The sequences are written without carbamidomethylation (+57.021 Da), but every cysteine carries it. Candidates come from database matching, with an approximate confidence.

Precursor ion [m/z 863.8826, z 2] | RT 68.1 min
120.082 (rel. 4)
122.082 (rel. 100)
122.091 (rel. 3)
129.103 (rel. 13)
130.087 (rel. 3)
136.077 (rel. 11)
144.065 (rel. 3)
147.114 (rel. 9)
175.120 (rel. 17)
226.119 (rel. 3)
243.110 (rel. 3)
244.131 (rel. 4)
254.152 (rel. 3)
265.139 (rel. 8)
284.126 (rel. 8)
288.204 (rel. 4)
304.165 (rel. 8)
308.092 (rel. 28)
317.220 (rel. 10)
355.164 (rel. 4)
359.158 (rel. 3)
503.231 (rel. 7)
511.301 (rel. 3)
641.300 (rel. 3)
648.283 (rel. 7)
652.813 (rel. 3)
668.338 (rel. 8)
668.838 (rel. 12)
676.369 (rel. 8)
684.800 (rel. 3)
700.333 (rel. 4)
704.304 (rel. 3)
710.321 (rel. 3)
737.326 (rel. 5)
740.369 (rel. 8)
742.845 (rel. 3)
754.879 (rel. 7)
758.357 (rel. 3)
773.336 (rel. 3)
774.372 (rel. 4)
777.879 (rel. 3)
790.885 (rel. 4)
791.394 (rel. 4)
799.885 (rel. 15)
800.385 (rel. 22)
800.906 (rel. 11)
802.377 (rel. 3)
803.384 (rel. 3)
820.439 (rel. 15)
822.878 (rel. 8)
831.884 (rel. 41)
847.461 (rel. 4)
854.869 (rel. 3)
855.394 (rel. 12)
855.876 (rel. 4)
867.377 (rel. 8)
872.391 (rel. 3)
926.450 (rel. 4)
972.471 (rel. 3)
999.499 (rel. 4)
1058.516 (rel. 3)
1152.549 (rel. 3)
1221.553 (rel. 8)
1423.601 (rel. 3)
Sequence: DKDM[+15.9949]GTHADFM[+15.9949]EGLK
Estimated probability: 0.90
Molecular formula: C71H111N19O27S2
Theoretical neutral mass: 1725.7338 Da
Bonds covered: 7 of 14
Measured neutral mass: 1725.751 Da
Order taken from the database: D1-K2, G5-A8, F10-E12, G13-L14
Peak annotations:
  147.114 y1
  317.220 y3
  740.369 y6
  855.394 y7
  1221.553 y11
  684.800 y12++
  244.131 b2
  359.158 b3
  129.103 y1-H2O
  130.087 y1-NH3
  676.369 y6-CH4SO
  791.394 y7-CH4SO
  999.499 y9-CH4SO
  226.119 b2-H2O
  737.326 b7-CH4SO
  831.884 p-CH4SO++
  854.869 p-H2O++
  120.082 imm(F)

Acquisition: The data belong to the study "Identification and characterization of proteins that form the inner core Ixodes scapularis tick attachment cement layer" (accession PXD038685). Species listed for the study: Ixodes scapularis and Oryctolagus cuniculus. The study identifies proteins forming the inner core layer of Ixodes scapularis attachment cement, aiming to find targets whose disruption would prevent tick feeding. Cement was isolated by laser-capture microdissection from cryosections of rabbit skin biopsies at sites where adult female ticks had been attached for 6 h or 24 h, and proteins were identified by LC-MS/MS, with unfed tick mouthparts used for comparison. Sample conditions: extract: urea protein extract, trypsin digest. The digesting enzyme was trypsin. The instrument was Q Exactive HF.